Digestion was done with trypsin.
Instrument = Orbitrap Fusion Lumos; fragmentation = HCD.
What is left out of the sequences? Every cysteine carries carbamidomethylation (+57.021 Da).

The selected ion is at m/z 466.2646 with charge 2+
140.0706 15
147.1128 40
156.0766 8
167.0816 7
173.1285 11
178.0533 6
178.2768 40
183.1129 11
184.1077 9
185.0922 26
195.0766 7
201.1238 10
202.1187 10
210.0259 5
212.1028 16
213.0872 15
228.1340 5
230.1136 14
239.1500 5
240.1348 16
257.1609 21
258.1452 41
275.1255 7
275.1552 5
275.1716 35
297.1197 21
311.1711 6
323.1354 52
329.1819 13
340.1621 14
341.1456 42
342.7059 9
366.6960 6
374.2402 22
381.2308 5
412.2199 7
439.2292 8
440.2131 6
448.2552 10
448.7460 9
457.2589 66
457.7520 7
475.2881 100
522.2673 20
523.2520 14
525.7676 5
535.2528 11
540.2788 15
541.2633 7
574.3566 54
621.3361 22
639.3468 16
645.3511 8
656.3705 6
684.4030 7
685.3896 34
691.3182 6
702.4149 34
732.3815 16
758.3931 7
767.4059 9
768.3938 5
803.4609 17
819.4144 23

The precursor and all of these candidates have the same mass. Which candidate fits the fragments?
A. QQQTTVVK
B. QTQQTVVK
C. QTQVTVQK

C (QTQVTVQK). In terms of matched b and y ions, the counts are 2 for A, 5 for B and 8 for C.

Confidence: very high
Ion assignments: y1 147.1128, internal VT-CO 173.1285, internal VT-H2O 183.1129, internal VT 201.1238, a2 202.1187, b2-H2O 212.1028, b2-NH3 213.0872, internal QV 228.1340, b2 230.1136, y2-H2O 257.1609, y2-NH3 258.1452, y2 275.1716, internal TQV-H2O 311.1711, internal TQV 329.1819, b3-H2O 340.1621, b3-NH3 341.1456, y6-H2O(2+) 342.7059, y3 374.2402, b4-H2O 439.2292, b4-NH3 440.2131, prec-H2O(2+) 457.2589, prec-NH3(2+) 457.7520, y4 475.2881, b5-H2O 540.2788, b5-NH3 541.2633, y5 574.3566, b6-H2O 639.3468, y6-H2O 684.4030, y6-NH3 685.3896, y6 702.4149, b7-H2O 767.4059, b7-NH3 768.3938, y7 803.4609